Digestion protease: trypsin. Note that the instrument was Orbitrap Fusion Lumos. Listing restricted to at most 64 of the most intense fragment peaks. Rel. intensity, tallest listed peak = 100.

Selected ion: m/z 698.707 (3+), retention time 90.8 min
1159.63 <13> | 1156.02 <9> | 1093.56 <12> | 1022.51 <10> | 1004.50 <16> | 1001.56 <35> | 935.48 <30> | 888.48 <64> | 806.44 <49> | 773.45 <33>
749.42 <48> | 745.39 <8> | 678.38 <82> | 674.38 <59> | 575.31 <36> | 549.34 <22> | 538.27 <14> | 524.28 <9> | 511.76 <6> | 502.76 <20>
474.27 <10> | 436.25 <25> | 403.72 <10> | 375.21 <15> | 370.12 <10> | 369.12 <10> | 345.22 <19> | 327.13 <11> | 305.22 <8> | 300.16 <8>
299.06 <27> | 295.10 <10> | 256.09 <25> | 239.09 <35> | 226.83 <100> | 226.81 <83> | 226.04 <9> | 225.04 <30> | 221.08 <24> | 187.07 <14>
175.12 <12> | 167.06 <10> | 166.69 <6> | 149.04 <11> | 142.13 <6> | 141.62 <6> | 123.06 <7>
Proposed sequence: [TMTpro]-MLEAGESALDVVTEAVR
Assignment confidence: near certain
Modifications: a TMTpro tag on the N-terminus | Chemical formula: C83[13C]7H153N21[15N]2O31S | Matched intensity: 54% | Backbone bonds with an ion: 15 of 16 | Order not fixed by the main ion series: A15-V16
Ions assigned: 175.12: y1, 345.22: y3, 474.27: y4, 575.31: y5, 674.38: y6, 773.45: y7, 888.48: y8, 1001.56: y9, 1159.63: y11, 436.25: b1, 549.34: b2, 678.38: b3, 749.42: b4, 806.44: b5, 935.48: b6, 1022.51: b7, 1093.56: b8, 1004.50: b7-H2O, 187.07: int GE, 300.16: int ALD, 305.22: tag ion